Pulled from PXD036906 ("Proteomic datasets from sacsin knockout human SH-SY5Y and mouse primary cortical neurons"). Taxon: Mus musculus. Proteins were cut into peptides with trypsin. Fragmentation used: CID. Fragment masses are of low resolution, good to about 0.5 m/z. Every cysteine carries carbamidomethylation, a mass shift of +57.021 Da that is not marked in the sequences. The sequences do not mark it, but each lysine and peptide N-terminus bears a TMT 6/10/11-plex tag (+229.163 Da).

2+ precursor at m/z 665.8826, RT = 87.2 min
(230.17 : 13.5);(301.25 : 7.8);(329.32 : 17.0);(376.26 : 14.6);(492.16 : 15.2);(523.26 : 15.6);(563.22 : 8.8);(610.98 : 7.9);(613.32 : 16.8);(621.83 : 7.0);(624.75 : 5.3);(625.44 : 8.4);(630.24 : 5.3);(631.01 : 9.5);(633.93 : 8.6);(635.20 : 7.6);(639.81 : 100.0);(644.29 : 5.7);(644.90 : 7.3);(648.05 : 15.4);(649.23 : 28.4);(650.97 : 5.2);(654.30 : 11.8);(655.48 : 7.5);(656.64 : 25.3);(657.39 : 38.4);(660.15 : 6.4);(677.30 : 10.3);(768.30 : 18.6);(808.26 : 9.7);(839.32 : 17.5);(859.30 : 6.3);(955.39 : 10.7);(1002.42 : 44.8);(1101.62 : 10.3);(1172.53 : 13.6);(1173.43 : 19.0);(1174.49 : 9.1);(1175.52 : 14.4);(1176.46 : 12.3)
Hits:
1. VYANMFK [0.99]
Formula: C57[13C]8H101N11[15N]2O14S
Calculated monoisotopic mass: 1329.7521 Da
Precursor mass error: -1.1 ppm
Bonds covered: 6 of 6
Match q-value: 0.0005
Residues whose order the peaks leave open: none
Peaks accounted for:
a1	301.25
b1	329.32
y1	376.26
b2	492.16
y2	523.26
b3	563.22
y3	654.30
prec-H2O²⁺	656.64
b4-NH3	660.15
b4	677.30
y4	768.30
b5	808.26
y5	839.32
b6	955.39
y6	1002.42